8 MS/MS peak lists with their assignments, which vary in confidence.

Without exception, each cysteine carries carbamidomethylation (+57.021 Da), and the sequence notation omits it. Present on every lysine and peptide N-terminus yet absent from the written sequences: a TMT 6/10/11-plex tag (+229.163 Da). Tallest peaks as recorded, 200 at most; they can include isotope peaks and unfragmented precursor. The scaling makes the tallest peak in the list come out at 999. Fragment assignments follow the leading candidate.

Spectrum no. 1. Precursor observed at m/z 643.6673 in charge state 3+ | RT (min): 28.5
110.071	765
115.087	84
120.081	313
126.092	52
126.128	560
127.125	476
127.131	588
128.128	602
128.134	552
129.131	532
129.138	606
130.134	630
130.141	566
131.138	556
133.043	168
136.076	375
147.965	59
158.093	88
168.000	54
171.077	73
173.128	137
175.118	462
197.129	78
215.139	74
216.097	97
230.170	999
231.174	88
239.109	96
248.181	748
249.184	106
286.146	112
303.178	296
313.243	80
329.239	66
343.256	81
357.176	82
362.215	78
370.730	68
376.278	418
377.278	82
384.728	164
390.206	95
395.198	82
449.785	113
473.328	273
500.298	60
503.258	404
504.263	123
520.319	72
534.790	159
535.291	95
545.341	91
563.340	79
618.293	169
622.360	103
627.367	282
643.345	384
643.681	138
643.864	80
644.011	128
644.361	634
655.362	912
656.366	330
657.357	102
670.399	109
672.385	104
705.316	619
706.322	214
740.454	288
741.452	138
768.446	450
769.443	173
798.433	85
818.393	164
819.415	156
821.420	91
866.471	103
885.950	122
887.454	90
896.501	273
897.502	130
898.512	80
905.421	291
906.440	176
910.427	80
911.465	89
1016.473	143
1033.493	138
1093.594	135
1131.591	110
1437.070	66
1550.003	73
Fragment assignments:
175.118,y1 +R
303.178,y2 +Q
503.258,y4 +AE
618.293,y5 +D
705.316,y6 +S
818.393,y7 +I
905.421,y8 +S
1033.493,y9 +Q
655.362,b4
768.446,b5 +L
896.501,b6 +Q
158.093,y1-17
1016.473,y9-17
1093.594,b8-18
627.367,a4
740.454,a5
230.170,tag ion
126.128,reporter
127.125,reporter
127.131,reporter
128.128,reporter
128.134,reporter
129.131,reporter
129.138,reporter
130.134,reporter
130.141,reporter
131.138,reporter
231.174,tag ion+i
504.263,y4+i
656.366,b4+i
706.322,y6+i
741.452,a5+i
769.443,b5+i
897.502,b6+i
898.512,b6+2i
Best match: QISN(-17.03)LQQSISDAEQR, 0.45; alternatively Q(-17.03)ISNLQQSISDAEQR, 0.30
These differ only in where the modification sits.

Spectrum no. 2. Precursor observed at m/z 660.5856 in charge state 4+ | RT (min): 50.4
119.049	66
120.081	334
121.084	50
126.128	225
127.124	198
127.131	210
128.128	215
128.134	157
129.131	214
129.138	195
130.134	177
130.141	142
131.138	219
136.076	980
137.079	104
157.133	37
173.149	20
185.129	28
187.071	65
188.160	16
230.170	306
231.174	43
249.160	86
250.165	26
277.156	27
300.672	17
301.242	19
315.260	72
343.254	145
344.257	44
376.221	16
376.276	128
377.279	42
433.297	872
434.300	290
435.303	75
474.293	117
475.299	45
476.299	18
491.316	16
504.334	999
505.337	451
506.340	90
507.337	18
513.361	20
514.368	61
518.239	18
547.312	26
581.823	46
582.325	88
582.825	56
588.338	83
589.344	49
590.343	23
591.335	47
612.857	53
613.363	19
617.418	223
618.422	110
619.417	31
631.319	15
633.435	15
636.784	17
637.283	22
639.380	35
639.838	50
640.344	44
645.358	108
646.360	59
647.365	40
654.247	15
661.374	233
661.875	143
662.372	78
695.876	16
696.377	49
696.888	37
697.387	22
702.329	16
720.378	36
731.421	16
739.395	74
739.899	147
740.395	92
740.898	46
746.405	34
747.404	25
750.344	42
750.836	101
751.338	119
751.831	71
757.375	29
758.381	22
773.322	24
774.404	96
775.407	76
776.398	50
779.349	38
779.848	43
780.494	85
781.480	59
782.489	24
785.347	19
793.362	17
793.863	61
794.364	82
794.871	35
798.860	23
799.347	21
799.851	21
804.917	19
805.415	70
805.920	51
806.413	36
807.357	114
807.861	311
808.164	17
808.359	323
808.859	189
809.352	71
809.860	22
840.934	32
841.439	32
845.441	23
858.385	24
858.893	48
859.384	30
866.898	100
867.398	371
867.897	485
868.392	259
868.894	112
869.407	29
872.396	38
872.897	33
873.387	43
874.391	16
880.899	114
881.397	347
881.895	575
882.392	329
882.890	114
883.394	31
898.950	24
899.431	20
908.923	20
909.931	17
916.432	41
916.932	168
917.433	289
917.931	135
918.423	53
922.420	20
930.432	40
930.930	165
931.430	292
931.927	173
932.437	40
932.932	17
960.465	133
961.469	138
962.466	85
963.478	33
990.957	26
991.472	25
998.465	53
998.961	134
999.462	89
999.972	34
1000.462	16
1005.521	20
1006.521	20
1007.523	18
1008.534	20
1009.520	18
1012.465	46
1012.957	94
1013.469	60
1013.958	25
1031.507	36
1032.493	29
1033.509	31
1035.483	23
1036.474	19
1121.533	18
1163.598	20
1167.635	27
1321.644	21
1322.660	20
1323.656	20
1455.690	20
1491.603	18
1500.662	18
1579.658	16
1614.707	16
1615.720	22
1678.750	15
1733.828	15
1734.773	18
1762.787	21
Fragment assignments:
376.276,y1 +K
433.297,y2 +G
504.334,y3 +A
617.418,y4 +I
695.876,y11^2
739.395,y12^2 +S
804.917,y13^2 +M
343.254,b1 +I
474.293,b2 +M
588.338,b3 +N
645.358,b4 +G
774.404,b5 +E
845.441,b6 +A
960.465,b7 +D
1031.507,b8 +A
757.375,b5-17
315.260,a1
746.405,a5
157.133,IA-28 internal
185.129,IA internal
187.071,GE internal
249.160,YI-28 internal
277.156,YI internal
376.221,VYI internal
120.081,imm. F
136.076,imm. Y
230.170,tag ion
126.128,reporter
127.124,reporter
127.131,reporter
128.128,reporter
128.134,reporter
129.131,reporter
129.138,reporter
130.134,reporter
130.141,reporter
131.138,reporter
121.084,imm. F+i
137.079,imm. Y+i
231.174,tag ion+i
250.165,YI-28 internal+i
344.257,b1+i
377.279,y1+i
434.300,y2+i
435.303,y2+2i
475.299,b2+i
476.299,b2+2i
505.337,y3+i
506.340,y3+2i
589.344,b3+i
590.343,b3+2i
618.422,y4+i
646.360,b4+i
647.365,b4+2i
747.404,a5+i
758.381,b5-17+i
775.407,b5+i
961.469,b7+i
962.466,b7+2i
Best match: IMNGEADAMSLDGGFVYIAGK plus a sodium ion in place of a proton (+21.982 Da), site not determined, 0.90

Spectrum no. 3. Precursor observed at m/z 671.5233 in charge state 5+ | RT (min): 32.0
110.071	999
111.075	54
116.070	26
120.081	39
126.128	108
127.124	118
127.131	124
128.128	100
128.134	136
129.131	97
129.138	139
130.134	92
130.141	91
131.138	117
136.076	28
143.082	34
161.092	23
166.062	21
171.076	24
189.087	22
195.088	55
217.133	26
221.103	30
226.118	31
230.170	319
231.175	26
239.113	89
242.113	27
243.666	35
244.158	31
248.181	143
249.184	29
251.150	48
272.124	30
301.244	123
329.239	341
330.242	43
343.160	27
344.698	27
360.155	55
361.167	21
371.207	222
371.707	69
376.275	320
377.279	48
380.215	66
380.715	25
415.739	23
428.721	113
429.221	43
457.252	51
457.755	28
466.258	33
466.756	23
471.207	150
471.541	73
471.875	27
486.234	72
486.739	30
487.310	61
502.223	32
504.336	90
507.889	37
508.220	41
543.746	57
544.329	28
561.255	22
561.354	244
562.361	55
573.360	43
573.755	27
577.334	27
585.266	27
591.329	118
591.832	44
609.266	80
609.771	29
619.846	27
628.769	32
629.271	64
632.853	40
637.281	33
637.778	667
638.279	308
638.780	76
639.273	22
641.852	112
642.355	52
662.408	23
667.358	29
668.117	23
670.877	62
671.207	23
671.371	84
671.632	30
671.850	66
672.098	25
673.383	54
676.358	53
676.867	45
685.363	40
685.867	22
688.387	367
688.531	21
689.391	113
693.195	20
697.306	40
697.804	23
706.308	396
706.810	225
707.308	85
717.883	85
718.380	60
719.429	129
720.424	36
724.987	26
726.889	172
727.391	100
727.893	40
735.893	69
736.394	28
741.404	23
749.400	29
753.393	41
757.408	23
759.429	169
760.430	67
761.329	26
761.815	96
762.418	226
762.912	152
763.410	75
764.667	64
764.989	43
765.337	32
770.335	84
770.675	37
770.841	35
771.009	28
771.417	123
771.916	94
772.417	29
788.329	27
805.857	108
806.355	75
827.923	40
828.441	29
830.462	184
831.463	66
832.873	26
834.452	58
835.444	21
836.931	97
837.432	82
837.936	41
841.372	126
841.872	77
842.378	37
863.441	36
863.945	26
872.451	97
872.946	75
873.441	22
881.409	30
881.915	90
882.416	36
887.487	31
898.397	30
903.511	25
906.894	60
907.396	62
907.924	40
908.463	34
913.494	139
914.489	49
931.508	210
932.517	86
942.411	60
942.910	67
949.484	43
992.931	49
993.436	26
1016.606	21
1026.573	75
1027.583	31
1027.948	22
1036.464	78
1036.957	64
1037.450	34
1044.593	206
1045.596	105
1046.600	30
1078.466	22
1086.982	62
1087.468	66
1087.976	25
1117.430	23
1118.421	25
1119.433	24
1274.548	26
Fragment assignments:
376.275,y1 +K
504.336,y2 +Q
561.354,y3 +G
662.408,y4 +T
719.429,y5 +G
428.721,y6^2 +D(+21.98)
486.234,y7^2 +D
543.746,y8^2 +D
609.266,y9^2 +M
1274.548,y10 +G
637.778,y10^2
706.308,y11^2 +H
471.207,y11^3
770.335,y12^2 +Q
805.857,y13^2 +A
841.372,y14^2 +A
561.255,y14^3
906.894,y15^2 +M
942.411,y16^2 +A
992.931,y17^2 +T
1086.982,y19^2 +TS
724.987,y19^3
329.239,b1 +V
573.360,b3 +PF
688.387,b4 +D
759.429,b5 +A
830.462,b6 +A
931.508,b7 +T
1044.593,b8 +L
591.329,b9^2 +H
641.852,b10^2 +T
685.363,b11^2 +S
735.893,b12^2 +T
771.417,b13^2 +A
836.931,b14^2 +M
872.451,b15^2 +A
487.310,y2-17
244.158,y2-17^2
544.329,y3-17
628.769,y10-18^2
629.271,y10-17^2
697.306,y11-18^2
761.329,y12-18^2
1027.948,y18-17^2
1078.466,y19-17^2
913.494,b7-18
1026.573,b8-18
632.853,b10-18^2
676.358,b11-18^2
726.889,b12-18^2
827.923,b14-18^2
863.441,b15-18^2
301.244,a1
903.511,a7
668.117,p-17^5
143.082,AA internal
161.092,TS-28 internal
171.076,TS-18 internal
189.087,TS internal
195.088,HG internal
221.103,HT-18 internal
239.113,HT internal
251.150,LH internal
360.155,PFD internal
110.071,imm. H
120.081,imm. F
230.170,tag ion
126.128,reporter
127.124,reporter
127.131,reporter
128.128,reporter
128.134,reporter
129.131,reporter
129.138,reporter
130.134,reporter
130.141,reporter
131.138,reporter
111.075,imm. H+i
231.175,tag ion+i
330.242,b1+i
377.279,y1+i
429.221,y6^2+i
471.541,y11^3+i
471.875,y11^3+2i
486.739,y7^2+i
562.361,y3+i
591.832,b9^2+i
609.771,y9^2+i
638.279,y10^2+i
638.780,y10^2+2i
642.355,b10^2+i
685.867,b11^2+i
689.391,b4+i
697.804,y11-18^2+i
706.810,y11^2+i
707.308,y11^2+2i
727.391,b12-18^2+i
727.893,b12-18^2+2i
736.394,b12^2+i
760.430,b5+i
770.841,y12^2+i
771.916,b13^2+i
772.417,b13^2+2i
806.355,y13^2+i
831.463,b6+i
837.432,b14^2+i
837.936,b14^2+2i
841.872,y14^2+i
842.378,y14^2+2i
863.945,b15-18^2+i
872.946,b15^2+i
873.441,b15^2+2i
907.396,y15^2+i
932.517,b7+i
942.910,y16^2+i
993.436,y17^2+i
1027.583,b8-18+i
1045.596,b8+i
1046.600,b8+2i
Best match: VPFDAATLHTSTAMAAQHGMDDDGTGQK and a sodium ion in place of a proton (+21.982 Da), position not fixed by the fragments, 0.90

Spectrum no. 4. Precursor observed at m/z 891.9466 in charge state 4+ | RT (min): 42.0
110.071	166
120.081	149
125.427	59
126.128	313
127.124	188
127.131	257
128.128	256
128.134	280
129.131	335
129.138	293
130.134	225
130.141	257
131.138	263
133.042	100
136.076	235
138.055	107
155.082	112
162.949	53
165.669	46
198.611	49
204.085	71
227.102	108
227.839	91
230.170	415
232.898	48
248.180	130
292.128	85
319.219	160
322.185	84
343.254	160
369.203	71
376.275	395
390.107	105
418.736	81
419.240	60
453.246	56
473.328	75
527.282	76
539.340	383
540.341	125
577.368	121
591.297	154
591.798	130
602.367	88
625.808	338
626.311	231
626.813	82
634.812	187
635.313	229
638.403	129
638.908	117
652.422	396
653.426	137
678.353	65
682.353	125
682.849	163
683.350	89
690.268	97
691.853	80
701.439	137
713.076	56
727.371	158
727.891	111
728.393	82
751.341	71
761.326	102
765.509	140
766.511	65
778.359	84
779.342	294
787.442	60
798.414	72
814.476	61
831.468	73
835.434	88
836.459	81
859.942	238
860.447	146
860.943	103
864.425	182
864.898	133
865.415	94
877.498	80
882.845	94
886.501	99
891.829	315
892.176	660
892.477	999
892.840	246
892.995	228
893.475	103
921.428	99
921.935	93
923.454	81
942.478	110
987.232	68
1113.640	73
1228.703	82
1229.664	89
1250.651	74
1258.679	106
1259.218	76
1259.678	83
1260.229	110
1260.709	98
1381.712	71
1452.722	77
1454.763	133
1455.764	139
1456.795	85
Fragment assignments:
376.275,y1 +K
539.340,y2 +Y
652.422,y3 +L
765.509,y4 +I
1113.640,y7 +GYQ
1454.763,y10 +PEN(+0.98)
727.891,y10^2
343.254,b1 +L
577.368,b3 +PH
369.203,b4^2 +C
836.459,b5 +V
418.736,b5^2
591.297,b8^2 +SEE
634.812,b9^2 +S
1381.712,b10 +L
1452.722,b11 +A
921.428,b14^2 +CDN
453.246,b6-18^2
625.808,b9-18^2
682.353,b10-18^2
390.107,CDN internal
110.071,imm. H
133.042,imm. C(cam)
136.076,imm. Y
230.170,tag ion
126.128,reporter
127.124,reporter
127.131,reporter
128.128,reporter
128.134,reporter
129.131,reporter
129.138,reporter
130.134,reporter
130.141,reporter
131.138,reporter
419.240,b5^2+i
540.341,y2+i
591.798,b8^2+i
626.311,b9-18^2+i
626.813,b9-18^2+2i
635.313,b9^2+i
653.426,y3+i
682.849,b10-18^2+i
683.350,b10-18^2+2i
728.393,y10^2+i
766.511,y4+i
921.935,b14^2+i
1455.764,y10+i
Best match: LPHCVSEESLACDNPGLPEN(+0.98)GYQILYK as its M+2 isotope, 0.90

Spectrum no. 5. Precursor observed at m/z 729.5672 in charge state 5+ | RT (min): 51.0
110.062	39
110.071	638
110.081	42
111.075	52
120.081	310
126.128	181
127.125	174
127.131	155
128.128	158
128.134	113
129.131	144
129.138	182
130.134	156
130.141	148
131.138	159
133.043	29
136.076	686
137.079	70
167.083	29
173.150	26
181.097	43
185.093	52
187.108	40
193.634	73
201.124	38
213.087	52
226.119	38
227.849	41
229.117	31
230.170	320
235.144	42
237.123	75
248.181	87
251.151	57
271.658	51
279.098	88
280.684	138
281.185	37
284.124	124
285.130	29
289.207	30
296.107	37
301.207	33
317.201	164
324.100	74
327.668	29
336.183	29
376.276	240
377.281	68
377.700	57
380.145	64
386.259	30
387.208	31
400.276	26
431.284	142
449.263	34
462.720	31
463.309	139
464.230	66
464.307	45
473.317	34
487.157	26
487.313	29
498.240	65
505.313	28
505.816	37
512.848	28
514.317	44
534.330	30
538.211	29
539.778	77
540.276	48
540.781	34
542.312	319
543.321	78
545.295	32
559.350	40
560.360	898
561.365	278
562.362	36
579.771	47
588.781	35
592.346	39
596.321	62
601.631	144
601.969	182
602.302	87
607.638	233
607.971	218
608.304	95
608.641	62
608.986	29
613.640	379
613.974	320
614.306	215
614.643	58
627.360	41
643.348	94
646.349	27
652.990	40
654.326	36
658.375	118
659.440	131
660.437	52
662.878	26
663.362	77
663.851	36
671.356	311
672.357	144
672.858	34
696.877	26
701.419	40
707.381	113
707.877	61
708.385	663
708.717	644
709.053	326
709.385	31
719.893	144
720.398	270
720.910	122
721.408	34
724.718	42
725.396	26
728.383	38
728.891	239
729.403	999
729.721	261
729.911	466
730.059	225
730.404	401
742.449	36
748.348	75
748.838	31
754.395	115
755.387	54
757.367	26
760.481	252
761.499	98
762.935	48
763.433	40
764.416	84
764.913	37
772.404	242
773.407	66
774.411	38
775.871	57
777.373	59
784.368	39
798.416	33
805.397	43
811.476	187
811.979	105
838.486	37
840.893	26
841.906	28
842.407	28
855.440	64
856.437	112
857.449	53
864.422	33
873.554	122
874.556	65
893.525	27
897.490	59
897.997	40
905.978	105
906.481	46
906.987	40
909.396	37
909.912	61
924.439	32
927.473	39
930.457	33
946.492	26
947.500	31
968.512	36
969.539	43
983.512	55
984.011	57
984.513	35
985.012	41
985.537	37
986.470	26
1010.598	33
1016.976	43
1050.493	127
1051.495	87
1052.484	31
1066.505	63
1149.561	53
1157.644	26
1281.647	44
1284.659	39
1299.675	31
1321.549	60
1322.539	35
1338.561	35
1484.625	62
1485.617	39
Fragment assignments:
376.276,y1 +K
463.309,y2 +S
560.360,y3 +P
280.684,y3^2
760.481,y5 +TV
873.554,y6 +L
505.816,y7^2 +H
897.490,y14^2
317.201,b1 +S
542.312,b3 +PQ
671.356,b4 +E
772.404,b5 +T
1050.493,b7 +YD
1149.561,b8 +V
946.492,y15-17^2
654.326,b4-17
754.395,b5-18
755.387,b5-17
289.207,a1
386.259,a2
514.317,a3
167.083,PS-18 internal
185.093,PS internal
201.124,TV internal
226.119,PQ internal
229.117,LD internal
251.151,HL internal
279.098,YD internal
296.107,YC-28 internal
324.100,YC internal
380.145,TYD internal
110.071,imm. H
120.081,imm. F
133.043,imm. C(cam)
136.076,imm. Y
230.170,tag ion
126.128,reporter
127.125,reporter
127.131,reporter
128.128,reporter
128.134,reporter
129.131,reporter
129.138,reporter
130.134,reporter
130.141,reporter
131.138,reporter
111.075,imm. H+i
137.079,imm. Y+i
281.185,y3^2+i
377.281,y1+i
561.365,y3+i
672.357,b4+i
773.407,b5+i
774.411,b5+2i
874.556,y6+i
897.997,y14^2+i
1051.495,b7+i
Best match: SPQETYDVYCYVDHLDGDVFHLTVPSK as its M+1 isotope, 0.90

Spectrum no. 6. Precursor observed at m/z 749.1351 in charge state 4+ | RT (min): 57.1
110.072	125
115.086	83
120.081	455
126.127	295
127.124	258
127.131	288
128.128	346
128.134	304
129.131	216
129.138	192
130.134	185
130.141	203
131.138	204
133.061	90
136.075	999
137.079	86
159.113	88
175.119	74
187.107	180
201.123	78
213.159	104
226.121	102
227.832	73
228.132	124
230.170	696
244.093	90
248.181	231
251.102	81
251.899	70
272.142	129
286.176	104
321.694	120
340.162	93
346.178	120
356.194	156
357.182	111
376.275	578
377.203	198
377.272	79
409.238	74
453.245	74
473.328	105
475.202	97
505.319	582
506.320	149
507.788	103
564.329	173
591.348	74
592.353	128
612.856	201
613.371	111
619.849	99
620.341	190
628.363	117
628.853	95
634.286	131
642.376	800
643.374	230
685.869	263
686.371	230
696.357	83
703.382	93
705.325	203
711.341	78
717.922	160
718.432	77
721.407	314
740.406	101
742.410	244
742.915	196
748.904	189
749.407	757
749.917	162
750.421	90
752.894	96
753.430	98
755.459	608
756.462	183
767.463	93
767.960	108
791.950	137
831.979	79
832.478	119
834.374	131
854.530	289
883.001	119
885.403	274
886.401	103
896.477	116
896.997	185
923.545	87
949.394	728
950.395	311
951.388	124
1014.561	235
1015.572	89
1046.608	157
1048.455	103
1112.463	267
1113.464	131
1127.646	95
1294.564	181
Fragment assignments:
376.275,y1 +K
505.319,y2 +E
642.376,y3 +H
321.694,y3^2
755.459,y4 +L
854.530,y5 +V
1014.561,y6 +C
507.788,y6^2
1127.646,y7 +L
564.329,y7^2
628.363,y8^2 +Q
685.869,y9^2 +N(+0.98)
742.410,y10^2 +L
791.950,y11^2 +V
377.203,b1 +M(+15.99)
634.286,b3 +PC
705.325,b4 +A
834.374,b5 +E
949.394,b6 +D
1112.463,b7 +Y
619.849,y8-17^2
832.478,y12-18^2
885.403,b6-64
1048.455,b7-64
1294.564,b9-18
159.113,SV-28 internal
187.107,SV internal
201.123,LS internal
213.159,VL internal
244.093,N(+0.98)Q internal
286.176,SVV internal
110.072,imm. H
136.075,imm. Y
230.170,tag ion
126.127,reporter
127.124,reporter
127.131,reporter
128.128,reporter
128.134,reporter
129.131,reporter
129.138,reporter
130.134,reporter
130.141,reporter
131.138,reporter
137.079,imm. Y+i
506.320,y2+i
643.374,y3+i
686.371,y9^2+i
742.915,y10^2+i
756.462,y4+i
886.401,b6-64+i
950.395,b6+i
1015.572,y6+i
1113.464,b7+i
Best match: M(+15.99)PCAEDYLSVVLN(+0.98)QLCVLHEK, 0.55; alternatively M(+15.99)PCAEDYLSVVLNQ(+0.98)LCVLHEK, 0.40
These differ only in where the modification sits.

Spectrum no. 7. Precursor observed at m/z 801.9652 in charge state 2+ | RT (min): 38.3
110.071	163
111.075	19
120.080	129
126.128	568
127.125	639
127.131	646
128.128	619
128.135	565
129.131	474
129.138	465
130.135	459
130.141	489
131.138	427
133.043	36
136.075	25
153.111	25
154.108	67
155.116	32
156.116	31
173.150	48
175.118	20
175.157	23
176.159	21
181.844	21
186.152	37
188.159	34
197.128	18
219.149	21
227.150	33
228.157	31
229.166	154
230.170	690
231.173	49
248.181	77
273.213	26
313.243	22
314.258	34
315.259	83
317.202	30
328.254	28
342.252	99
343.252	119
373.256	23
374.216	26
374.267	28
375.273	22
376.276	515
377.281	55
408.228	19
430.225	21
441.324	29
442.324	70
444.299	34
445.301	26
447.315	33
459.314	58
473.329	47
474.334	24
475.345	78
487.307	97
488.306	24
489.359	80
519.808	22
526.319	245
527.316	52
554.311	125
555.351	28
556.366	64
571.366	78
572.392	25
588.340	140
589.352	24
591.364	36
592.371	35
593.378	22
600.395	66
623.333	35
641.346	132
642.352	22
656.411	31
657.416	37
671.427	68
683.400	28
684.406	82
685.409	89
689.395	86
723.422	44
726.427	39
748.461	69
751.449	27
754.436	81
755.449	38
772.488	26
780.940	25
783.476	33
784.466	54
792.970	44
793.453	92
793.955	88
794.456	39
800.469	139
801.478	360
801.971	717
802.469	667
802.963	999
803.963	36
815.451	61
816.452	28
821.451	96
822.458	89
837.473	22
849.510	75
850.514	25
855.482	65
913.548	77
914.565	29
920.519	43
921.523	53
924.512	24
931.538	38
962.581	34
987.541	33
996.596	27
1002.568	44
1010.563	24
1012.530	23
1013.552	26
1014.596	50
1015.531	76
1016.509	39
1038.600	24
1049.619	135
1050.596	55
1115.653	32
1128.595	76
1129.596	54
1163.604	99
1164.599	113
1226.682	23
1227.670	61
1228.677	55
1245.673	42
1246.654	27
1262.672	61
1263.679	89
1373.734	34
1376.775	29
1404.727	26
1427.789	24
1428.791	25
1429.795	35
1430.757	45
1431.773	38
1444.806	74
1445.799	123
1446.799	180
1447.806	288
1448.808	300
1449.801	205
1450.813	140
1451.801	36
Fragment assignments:
376.276,y1 +K
475.345,y2 +V
748.461,y4 +CL
849.510,y5 +T
962.581,y6 +L
1049.619,y7 +S
554.311,b3 +N(-17.03)QV
641.346,b4 +S
754.436,b5 +L
855.482,b6 +T
1128.595,b8 +CL
1227.670,b9 +V
623.333,b4-18
837.473,b6-18
526.319,a3
792.970,p-18^2
793.453,p-17^2
801.971,p^2
133.043,imm. C(cam)
230.170,tag ion
126.128,reporter
127.125,reporter
127.131,reporter
128.128,reporter
128.135,reporter
129.131,reporter
129.138,reporter
130.135,reporter
130.141,reporter
131.138,reporter
231.173,tag ion+i
377.281,y1+i
642.352,b4+i
793.955,p-17^2+i
794.456,p-17^2+2i
802.469,p^2+i
850.514,y5+i
1129.596,b8+i
1228.677,b9+i
Best match: N(-17.03)QVSLTCLVK, 0.30; alternatively NQ(-17.03)VSLTCLVK, 0.20
These differ only in where the modification sits.

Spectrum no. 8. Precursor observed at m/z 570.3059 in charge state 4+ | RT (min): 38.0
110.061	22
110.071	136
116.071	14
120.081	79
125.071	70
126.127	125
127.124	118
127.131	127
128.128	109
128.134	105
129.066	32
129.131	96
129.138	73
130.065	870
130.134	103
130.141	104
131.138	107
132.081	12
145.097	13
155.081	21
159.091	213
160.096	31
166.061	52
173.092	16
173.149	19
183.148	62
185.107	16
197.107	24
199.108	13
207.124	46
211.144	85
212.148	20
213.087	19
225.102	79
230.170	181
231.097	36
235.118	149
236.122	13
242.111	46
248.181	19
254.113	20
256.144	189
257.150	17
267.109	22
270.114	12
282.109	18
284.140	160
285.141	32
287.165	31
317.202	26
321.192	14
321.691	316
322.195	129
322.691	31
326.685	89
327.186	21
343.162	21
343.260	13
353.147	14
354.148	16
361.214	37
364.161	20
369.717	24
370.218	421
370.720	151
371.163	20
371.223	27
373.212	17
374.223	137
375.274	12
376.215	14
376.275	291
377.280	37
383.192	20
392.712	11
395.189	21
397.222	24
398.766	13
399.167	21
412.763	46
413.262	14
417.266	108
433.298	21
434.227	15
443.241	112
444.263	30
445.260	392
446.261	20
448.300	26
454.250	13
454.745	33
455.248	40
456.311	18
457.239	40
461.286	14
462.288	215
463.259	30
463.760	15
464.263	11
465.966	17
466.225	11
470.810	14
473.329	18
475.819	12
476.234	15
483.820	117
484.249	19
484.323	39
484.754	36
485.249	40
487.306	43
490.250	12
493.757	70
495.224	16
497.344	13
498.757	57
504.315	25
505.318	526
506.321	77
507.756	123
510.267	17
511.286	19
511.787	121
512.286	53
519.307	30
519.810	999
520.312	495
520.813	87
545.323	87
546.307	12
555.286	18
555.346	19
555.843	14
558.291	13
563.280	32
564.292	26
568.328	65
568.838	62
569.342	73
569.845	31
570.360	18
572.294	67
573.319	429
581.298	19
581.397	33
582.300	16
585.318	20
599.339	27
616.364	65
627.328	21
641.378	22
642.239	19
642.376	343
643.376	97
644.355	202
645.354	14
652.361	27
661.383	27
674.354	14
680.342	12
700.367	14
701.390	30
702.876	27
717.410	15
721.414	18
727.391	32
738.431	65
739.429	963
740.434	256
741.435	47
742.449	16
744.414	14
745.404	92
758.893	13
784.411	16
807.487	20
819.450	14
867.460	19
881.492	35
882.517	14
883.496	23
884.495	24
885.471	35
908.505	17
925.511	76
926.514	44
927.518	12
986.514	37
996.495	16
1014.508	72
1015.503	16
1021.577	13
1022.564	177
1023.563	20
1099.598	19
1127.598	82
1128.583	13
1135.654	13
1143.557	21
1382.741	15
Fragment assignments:
376.275,y1 +K
505.318,y2 +E
642.376,y3 +H
321.691,y3^2
739.429,y4 +P
370.218,y4^2
925.511,y5 +W
463.259,y5^2
1022.564,y6 +P
511.787,y6^2
1135.654,y7 +L
568.328,y7^2
317.202,b1 +S
374.223,b2 +G
445.260,b3 +A
573.319,b4 +Q
644.355,b5 +A
745.404,b6 +T
1143.557,b9 +WT(-18.01)E
487.306,y2-18
721.414,y4-18
361.214,y4-18^2
454.250,y5-18^2
454.745,y5-17^2
758.893,y10-17^2
627.328,b5-17
727.391,b6-18
417.266,a3
545.323,a4
616.364,a5
717.410,a6
129.066,GA internal
145.097,AT-28 internal
155.081,AT-18 internal
173.092,AT internal
183.148,LP-28 internal
207.124,PH-28 internal
211.144,LP internal
213.087,T(-18.01)E internal
235.118,PH internal
256.144,PW-28 internal
267.109,HE internal
284.140,PW internal
364.161,PHE internal
397.222,LPW internal
399.167,WT(-18.01)E internal
110.071,imm. H
159.091,imm. W
230.170,tag ion
126.127,reporter
127.124,reporter
127.131,reporter
128.128,reporter
128.134,reporter
129.131,reporter
129.138,reporter
130.134,reporter
130.141,reporter
131.138,reporter
160.096,imm. W+i
212.148,LP internal+i
236.122,PH internal+i
257.150,PW-28 internal+i
285.141,PW internal+i
322.195,y3^2+i
370.720,y4^2+i
371.223,y4^2+2i
377.280,y1+i
446.261,b3+i
463.760,y5^2+i
464.263,y5^2+2i
506.321,y2+i
512.286,y6^2+i
643.376,y3+i
645.354,b5+i
740.434,y4+i
741.435,y4+2i
926.514,y5+i
927.518,y5+2i
1023.563,y6+i
Best match: SGAQATWT(-18.01)ELPWPHEK, 0.60; alternatively SGAQATWTE(-18.01)LPWPHEK, 0.15; alternatively SGAQAT(-18.01)WTELPWPHEK, 0.05
These differ only in where the modification sits.

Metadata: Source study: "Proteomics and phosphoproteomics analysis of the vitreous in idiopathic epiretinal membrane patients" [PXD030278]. The sample derives from Homo sapiens. Experimental condition: material: vitreous humor. Protein cleavage by trypsin. MS/MS on Orbitrap Exploris 480, fragmentation by HCD.